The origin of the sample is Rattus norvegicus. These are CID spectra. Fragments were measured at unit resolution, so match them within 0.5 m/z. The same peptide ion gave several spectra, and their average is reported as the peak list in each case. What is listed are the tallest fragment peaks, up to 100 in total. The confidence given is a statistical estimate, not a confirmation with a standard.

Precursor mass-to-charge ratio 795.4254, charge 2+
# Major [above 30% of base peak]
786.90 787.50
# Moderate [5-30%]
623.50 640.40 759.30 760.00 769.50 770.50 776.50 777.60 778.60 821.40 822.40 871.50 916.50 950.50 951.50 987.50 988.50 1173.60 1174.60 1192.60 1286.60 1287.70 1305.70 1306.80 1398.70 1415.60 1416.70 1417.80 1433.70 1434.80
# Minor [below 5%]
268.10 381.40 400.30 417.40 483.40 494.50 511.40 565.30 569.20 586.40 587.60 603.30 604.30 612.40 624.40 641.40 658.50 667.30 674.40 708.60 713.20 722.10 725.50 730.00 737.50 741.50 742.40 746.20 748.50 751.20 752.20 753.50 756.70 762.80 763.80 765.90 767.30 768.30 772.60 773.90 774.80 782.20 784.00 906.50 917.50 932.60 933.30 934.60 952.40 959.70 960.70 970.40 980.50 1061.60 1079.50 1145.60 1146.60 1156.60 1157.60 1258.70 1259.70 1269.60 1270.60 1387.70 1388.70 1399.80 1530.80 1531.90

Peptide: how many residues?
12 residues in total.

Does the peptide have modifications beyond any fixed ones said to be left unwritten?
Nope.

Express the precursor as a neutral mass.
1588.836 Da, the result of (m/z minus 1.00728) times 2.

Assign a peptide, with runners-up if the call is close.
RQLLEEFAWLER
Estimated confidence: 0.99
Alternative assignments: none

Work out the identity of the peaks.
603.30 (y4); 674.40 (y5 +A); 821.40 (y6 +F); 950.50 (y7 +E); 1079.50 (y8 +E); 1192.60 (y9 +L); 1305.70 (y10 +L); 1433.70 (y11 +Q); 511.40 (b4); 640.40 (b5 +E); 769.50 (b6 +E); 916.50 (b7 +F); 987.50 (b8 +A); 1173.60 (b9 +W); 1286.60 (b10 +L); 1415.60 (b11 +E); 400.30 (y3-NH3); 268.10 (b2-NH3); 970.40 (b8-NH3); 1156.60 (b9-NH3); 1269.60 (b10-NH3); 1398.70 (b11-NH3); 612.40 (a5); 1145.60 (a9); 1258.70 (a10); 1387.70 (a11); 786.90 (precursor-H2O++); 604.30 (y4 isotope); 641.40 (b5 isotope); 770.50 (b6 isotope); 822.40 (y6 isotope); 917.50 (b7 isotope); 951.50 (y7 isotope); 988.50 (b8 isotope); 1157.60 (b9-NH3 isotope); 1270.60 (b10-NH3 isotope); 1306.80 (y10 isotope); 1399.80 (b11-NH3 isotope); 1434.80 (y11 isotope)

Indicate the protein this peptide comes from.
Xaa-Pro aminopeptidase 2 (Xpnpep2, Q99MA2), residues 632 to 643.

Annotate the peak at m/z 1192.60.
m/z 1192.60 represents y9, namely the last 9 residues (LEEFAWLER), charge 1+.